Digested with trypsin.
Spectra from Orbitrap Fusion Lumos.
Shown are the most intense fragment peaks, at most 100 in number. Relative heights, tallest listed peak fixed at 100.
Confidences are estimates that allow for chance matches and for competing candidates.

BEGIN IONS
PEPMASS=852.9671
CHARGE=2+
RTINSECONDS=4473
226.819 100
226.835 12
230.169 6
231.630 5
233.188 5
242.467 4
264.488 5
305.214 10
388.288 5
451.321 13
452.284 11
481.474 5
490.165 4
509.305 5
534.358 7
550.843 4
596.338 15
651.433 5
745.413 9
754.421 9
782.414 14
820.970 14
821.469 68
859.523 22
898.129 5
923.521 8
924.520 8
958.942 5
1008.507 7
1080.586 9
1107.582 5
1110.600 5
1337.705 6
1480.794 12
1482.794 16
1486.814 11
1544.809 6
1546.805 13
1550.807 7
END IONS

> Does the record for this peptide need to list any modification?
Yes (a TMTpro tag on the N-terminus, oxidation on M8 and a TMTpro tag on K9).

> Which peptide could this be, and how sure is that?
[TMTpro]-FGSWPEVM[Oxidation]K[TMTpro] - 99%

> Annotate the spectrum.
whole tag at 305.214; y1 at 451.321; b1 at 452.284; b2 at 509.305; y2-CH4SO at 534.358; b3 at 596.338; a4 at 754.421; b4 at 782.414; parent-CH4SO++ at 820.970; y5-CH4SO at 859.523; y5 at 923.521; y5 13C at 924.520; b6 at 1008.507; b7 at 1107.582

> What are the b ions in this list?
b1, b2, b3, b4, b6 and b7.

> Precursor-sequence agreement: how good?
m/z (calc) = 852.9674; error = -0.3 ppm.